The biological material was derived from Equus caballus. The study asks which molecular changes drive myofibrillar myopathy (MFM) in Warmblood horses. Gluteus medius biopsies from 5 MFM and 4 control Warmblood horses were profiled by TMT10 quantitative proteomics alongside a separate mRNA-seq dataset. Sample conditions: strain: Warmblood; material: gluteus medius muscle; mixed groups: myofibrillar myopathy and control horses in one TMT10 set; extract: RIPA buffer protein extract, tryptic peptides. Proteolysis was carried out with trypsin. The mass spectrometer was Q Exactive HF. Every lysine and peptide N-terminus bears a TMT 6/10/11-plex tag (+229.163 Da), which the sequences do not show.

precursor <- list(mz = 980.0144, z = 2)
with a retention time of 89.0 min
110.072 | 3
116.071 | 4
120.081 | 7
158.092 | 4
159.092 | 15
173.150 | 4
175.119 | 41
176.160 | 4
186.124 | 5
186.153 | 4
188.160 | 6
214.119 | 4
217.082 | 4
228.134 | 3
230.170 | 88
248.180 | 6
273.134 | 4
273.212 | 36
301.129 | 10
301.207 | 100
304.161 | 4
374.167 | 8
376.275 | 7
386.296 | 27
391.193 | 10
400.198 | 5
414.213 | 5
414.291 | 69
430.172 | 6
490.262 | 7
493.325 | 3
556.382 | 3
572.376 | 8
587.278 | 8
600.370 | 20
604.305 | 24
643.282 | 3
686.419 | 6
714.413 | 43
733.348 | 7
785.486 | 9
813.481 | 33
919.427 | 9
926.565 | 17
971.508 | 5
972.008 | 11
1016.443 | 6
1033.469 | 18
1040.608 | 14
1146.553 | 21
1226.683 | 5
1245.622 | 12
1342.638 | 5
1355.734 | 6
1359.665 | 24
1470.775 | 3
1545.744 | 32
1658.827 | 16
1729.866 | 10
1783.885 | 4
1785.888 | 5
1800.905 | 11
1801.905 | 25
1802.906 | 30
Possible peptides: {"AIWNVINWENVSER": "confident, 99%"}
PTMs: only the fixed ones
Theoretical neutral mass: 1958.0213 Da
Mass error: -3.6 ppm
Intensity explained: 85%
Backbone bonds with an ion: 13 of 13
Neutral mass: 1958.014 Da
Residues the ladder does not order: none
Assigned peaks: 301.207 [b1] | 230.170 [whole tag] | 414.291 [b2] | 714.413 [b4] | 175.119 [y1] | 273.212 [a1] | 813.481 [b5] | 1545.744 [y12] | 386.296 [a2] | 604.305 [y5] | 1359.665 [y11] | 1146.553 [y9] | 600.370 [b3] | 1033.469 [y8] | 926.565 [b6] | 1658.827 [y13] | 159.092 [Imm-W] | 1040.608 [b7] | 1245.622 [y10] | 972.008 [precursor-NH3++ isotope] | 301.129 [int. WN] | 391.193 [y3] | 919.427 [y7] | 785.486 [a5] | 572.376 [a3] | 374.167 [y3-NH3] | 587.278 [y5-NH3] | 490.262 [y4] | 733.348 [y6] | 686.419 [a4] | 1355.734 [b9] | 1016.443 [y8-NH3] | 430.172 [int. NWE] | 971.508 [precursor-NH3++] | 1342.638 [y11-NH3] | 1226.683 [b8] | 414.213 [int. IWN] | 186.124 [int. NV-CO] | 400.198 [int. WNV] | 214.119 [int. NV] | 158.092 [y1-NH3] | 217.082 [int. SE] | 273.134 [int. WN-CO] | 304.161 [y2] | 228.134 [int. IN]